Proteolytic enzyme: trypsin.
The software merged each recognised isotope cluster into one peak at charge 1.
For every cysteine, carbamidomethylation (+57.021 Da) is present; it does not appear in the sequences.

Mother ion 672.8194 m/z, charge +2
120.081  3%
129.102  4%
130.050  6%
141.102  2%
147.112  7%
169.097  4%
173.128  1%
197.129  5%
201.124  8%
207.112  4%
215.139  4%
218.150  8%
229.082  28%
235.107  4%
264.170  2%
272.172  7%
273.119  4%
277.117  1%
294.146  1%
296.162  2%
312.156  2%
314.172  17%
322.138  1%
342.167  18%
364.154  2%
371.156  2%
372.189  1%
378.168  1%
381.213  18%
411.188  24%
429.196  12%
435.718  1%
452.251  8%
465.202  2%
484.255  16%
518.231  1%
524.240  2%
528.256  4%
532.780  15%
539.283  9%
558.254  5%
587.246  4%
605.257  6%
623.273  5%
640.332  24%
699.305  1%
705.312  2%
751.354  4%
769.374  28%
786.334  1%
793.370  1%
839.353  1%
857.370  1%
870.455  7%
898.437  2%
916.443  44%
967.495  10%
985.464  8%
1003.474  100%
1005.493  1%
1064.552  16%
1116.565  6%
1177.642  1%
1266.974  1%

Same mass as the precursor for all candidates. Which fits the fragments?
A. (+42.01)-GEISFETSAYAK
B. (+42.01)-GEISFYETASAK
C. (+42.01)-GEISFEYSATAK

A fits best.

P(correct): 99%
Explained peaks: immonium F at 120.081 | y1-H2O at 129.102 | y1 at 147.112 | y2-NH3 at 201.124 | internal SF-CO at 207.112 | y2 at 218.150 | b2 at 229.082 | internal SF at 235.107 | internal FE at 277.117 | y6-NH3^2 at 312.156 | a3 at 314.172 | internal SAY at 322.138 | b3 at 342.167 | internal FET at 378.168 | y3 at 381.213 | b4-H2O at 411.188 | b4 at 429.196 | y4 at 452.251 | internal SFET at 465.202 | y5 at 539.283 | b5-H2O at 558.254 | y6 at 640.332 | b6 at 705.312 | y7 at 769.374 | y8-H2O at 898.437 | y8 at 916.443 | y9-H2O at 985.464 | y9 at 1003.474 | y10 at 1116.565